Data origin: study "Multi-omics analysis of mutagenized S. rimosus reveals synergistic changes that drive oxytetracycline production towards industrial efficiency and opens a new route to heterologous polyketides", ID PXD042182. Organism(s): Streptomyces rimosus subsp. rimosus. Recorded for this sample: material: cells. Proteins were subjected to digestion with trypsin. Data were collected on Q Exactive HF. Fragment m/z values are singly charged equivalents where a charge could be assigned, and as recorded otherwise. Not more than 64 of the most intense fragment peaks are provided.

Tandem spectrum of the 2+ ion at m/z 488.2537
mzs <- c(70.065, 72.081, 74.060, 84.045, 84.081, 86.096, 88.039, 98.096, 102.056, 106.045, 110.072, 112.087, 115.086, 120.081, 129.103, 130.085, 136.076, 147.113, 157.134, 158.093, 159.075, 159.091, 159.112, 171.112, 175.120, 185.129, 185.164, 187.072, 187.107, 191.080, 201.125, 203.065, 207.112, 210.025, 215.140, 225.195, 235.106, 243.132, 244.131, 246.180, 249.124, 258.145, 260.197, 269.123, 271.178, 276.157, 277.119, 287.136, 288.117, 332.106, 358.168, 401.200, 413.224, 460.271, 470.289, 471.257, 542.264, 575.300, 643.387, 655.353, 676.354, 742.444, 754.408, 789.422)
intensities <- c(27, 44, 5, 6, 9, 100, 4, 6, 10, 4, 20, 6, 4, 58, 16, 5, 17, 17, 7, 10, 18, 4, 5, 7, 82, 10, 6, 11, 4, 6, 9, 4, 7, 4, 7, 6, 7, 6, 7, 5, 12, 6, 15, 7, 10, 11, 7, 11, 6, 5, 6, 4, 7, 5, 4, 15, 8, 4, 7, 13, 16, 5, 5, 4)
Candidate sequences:
1. DAITDALEK	0.99
PTMs: none
Elemental formula: C41H70N10O17
Error: +0.8 ppm
Matched intensity: 33%
Protein's organism: Streptomyces rimosus
Measured neutral mass: 974.493 Da
What each peak is: imm(T) 74.060 | imm(E-H2O) 84.045 | imm(K-NH3) 84.081 | imm(L/I) 86.096 | a1 88.039 | imm(E) 102.056 | y1-H2O 129.103 | y1-NH3 130.085 | y1 147.113 | a2 159.075 | b2 187.072 | y2-H2O 258.145 | y2 276.157 | int TDA 288.117 | b4 401.200 | y4 460.271 | y5 575.300 | y6 676.354 | y7 789.422